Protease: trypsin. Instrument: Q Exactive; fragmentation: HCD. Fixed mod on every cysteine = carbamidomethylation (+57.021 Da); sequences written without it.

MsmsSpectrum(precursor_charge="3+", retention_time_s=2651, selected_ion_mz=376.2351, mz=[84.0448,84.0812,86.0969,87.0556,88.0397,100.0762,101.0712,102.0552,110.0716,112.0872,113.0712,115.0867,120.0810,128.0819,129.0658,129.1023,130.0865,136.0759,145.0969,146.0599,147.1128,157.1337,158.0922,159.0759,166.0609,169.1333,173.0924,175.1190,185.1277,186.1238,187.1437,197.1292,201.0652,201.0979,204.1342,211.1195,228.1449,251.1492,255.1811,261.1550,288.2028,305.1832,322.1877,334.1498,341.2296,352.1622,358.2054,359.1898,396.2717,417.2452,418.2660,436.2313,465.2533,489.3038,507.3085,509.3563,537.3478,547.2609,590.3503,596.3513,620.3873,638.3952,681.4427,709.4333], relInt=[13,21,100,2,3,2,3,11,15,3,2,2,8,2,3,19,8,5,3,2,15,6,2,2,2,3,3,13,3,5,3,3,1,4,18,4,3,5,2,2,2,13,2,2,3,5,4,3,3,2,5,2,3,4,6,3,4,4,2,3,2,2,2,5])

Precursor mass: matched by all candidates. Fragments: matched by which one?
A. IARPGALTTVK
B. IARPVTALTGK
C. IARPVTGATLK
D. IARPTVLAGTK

(B)

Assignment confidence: near certain
Assignments: 147.1128 = y1+ | 204.1342 = y2+ | 305.1832 = y3+ | 418.2660 = y4+ | 489.3038 = y5+ | 590.3503 = y6+ | 507.3085 = y10++ | 185.1277 = b2+ | 341.2296 = b3+ | 537.3478 = b5+ | 638.3952 = b6+ | 709.4333 = b7+ | 129.1023 = y1-H2O+ | 130.0865 = y1-NH3+ | 186.1238 = y2-H2O+ | 620.3873 = b6-H2O+ | 157.1337 = a2+ | 509.3563 = a5+ | 681.4427 = a7+ | 145.0969 = internal TA-CO | 159.0759 = internal TG | 169.1333 = internal PV-CO | 173.0924 = internal TA | 197.1292 = internal PV | 228.1449 = internal AR | 84.0812 = imm K-NH3 | 86.0969 = imm L/I | 112.0872 = imm R-NH3